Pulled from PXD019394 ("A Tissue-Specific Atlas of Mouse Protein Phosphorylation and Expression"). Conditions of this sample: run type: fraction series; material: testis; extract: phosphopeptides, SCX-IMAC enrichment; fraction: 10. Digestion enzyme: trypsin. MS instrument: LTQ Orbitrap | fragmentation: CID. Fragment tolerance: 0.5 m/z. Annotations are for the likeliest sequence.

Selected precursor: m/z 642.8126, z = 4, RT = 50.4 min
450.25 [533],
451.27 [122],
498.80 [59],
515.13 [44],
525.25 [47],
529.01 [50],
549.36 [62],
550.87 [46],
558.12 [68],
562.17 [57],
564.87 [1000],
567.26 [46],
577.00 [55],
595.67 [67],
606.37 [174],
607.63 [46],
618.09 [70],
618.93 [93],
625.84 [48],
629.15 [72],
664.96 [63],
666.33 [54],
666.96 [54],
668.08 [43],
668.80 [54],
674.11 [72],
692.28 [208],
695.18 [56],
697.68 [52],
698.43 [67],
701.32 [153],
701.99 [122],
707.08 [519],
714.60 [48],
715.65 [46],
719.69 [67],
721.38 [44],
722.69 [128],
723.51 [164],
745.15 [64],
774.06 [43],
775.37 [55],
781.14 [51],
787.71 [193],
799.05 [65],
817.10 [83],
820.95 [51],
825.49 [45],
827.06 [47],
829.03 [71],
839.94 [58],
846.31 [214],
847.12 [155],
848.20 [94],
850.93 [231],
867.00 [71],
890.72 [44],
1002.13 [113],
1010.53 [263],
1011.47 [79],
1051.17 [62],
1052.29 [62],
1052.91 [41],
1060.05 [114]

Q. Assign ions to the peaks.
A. y3 +FQR = 450.25, y4 +V = 549.36, y5 +G = 606.37, y6 +D = 721.38, b12^2 = 722.69, b13^2 +E = 787.71, b17^2 = 1010.53, b18^2 +V = 1060.05, y3 iso1 = 451.27

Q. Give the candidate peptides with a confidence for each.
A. VQQAPIEEHWIIEC(cam)NDGVFQR [firm]